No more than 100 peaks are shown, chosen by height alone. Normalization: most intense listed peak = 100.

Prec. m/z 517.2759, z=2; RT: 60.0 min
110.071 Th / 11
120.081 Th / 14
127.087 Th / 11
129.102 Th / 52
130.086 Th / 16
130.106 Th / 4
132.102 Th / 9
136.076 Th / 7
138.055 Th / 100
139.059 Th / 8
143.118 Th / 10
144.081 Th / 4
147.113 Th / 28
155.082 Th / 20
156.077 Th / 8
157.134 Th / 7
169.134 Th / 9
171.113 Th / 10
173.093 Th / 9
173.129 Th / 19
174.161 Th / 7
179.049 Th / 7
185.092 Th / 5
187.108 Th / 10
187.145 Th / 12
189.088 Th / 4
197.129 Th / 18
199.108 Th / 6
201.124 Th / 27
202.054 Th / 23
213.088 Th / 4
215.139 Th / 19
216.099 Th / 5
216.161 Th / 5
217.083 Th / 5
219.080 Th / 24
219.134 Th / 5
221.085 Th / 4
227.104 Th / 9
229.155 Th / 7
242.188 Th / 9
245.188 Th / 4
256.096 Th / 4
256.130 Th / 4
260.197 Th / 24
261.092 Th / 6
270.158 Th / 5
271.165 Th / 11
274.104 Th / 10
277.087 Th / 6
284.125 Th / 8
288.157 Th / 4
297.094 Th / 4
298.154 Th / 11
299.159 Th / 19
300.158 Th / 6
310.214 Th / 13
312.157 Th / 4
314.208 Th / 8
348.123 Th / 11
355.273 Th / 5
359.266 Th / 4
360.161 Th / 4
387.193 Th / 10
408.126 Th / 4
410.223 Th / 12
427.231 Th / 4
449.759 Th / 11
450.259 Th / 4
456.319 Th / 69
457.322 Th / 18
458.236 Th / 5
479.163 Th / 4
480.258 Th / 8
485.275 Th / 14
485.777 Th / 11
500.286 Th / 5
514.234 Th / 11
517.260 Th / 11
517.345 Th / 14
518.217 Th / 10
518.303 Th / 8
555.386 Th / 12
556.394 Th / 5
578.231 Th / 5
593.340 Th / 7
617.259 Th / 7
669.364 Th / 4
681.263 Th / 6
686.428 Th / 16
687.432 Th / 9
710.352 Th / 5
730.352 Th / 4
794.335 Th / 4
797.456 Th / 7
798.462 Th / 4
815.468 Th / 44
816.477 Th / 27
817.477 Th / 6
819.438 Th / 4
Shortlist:
#1 AM(ox)EMVPVLK (99%)
Modified residues: oxidation on M2
Molecular formula: C45H80N10O13S2
Monoisotopic mass: 1032.5348 Da
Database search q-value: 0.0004
Source protein: Dimethylglycine dehydrogenase, mitochondrial (dmgdh, A0AC58IBU5)
Location: 350-358
Observed mass: 1032.537 Da
Peptide ends: one end was not made by the enzyme
Peak identities:
- 147.11: y1
- 260.20: y2
- 359.27: y3
- 456.32: y4
- 555.39: y5
- 686.43: y6
- 815.47: y7
- 219.08: b2
- 348.12: b3
- 479.16: b4
- 578.23: b5
- 129.10: y1-H2O
- 130.09: y1-NH3
- 242.19: y2-H2O
- 797.46: y7-H2O
- 155.08: b2-CH4SO
- 284.13: b3-CH4SO
- 514.23: b5-CH4SO
- 710.35: b7-CH4SO
- 485.28: precursor-CH4SO^2
- 310.21: int PVL
- 360.16: int EMV
- 408.13: int M(ox)EM
- 130.11: y1-H2O isotope
- 457.32: y4 isotope
- 485.78: precursor-CH4SO^2 isotope
- 556.39: y5 isotope
- 687.43: y6 isotope
- 798.46: y7-H2O isotope
- 816.48: y7 isotope
- 817.48: y7 2nd isotope

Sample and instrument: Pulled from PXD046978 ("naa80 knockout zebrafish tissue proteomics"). The specimen is from Danio rerio. Zebrafish carrying CRISPR knockout alleles of naa80, the actin N-terminal acetyltransferase, were used to test whether Naa80 acetylates actins in vivo. Skeletal muscle, heart and gut from wild-type, heterozygous and homozygous (two allele) adult fish were analysed by shotgun proteomics to read actin N-terminal acetylation status. Experimental condition: material: gut; genotype: wild type. Digest: trypsin. MS instrument: Orbitrap Exploris 480 | fragmentation: HCD.